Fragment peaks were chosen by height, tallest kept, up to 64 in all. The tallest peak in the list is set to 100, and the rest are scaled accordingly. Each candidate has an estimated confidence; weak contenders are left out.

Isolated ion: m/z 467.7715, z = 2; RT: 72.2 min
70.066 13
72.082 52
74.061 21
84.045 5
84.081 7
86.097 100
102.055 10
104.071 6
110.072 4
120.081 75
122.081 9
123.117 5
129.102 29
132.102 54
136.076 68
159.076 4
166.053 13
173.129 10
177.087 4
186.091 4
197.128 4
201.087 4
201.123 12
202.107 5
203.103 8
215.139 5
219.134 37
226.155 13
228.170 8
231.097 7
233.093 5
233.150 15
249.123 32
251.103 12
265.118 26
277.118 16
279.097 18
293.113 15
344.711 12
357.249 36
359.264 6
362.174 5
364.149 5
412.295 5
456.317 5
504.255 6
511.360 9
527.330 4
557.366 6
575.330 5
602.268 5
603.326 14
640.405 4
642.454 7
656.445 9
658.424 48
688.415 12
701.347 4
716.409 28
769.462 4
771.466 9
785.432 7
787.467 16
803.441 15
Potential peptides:
1. FEARVISL	0.99
Formula: C43H71N11O12 | Intensity explained: 54% | Protein match: Tyrosine-protein kinase BAZ1B (BAZ1B, Q9UIG0) | Protein positions: 1080-1087 | Precursor neutral mass: 933.528 Da
Annotation: 72.082 -> imm(V); 84.045 -> imm(E-H2O); 86.097 -> imm(L/I); 102.055 -> imm(E); 120.081 -> imm(F); 132.102 -> y1; 201.087 -> internal EA; 201.123 -> y2-H2O; 219.134 -> y2; 249.123 -> a2; 277.118 -> b2; 504.255 -> b4; 575.330 -> a5; 603.326 -> b5; 658.424 -> y6; 688.415 -> a6; 716.409 -> b6; 769.462 -> y7-H2O; 785.432 -> b7-H2O; 787.467 -> y7; 803.441 -> b7

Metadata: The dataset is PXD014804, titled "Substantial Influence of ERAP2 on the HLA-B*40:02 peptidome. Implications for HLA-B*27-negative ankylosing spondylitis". This sample is of Homo sapiens origin. No protease step here; the peptides were measured undigested. Acquisition: HCD on Q Exactive.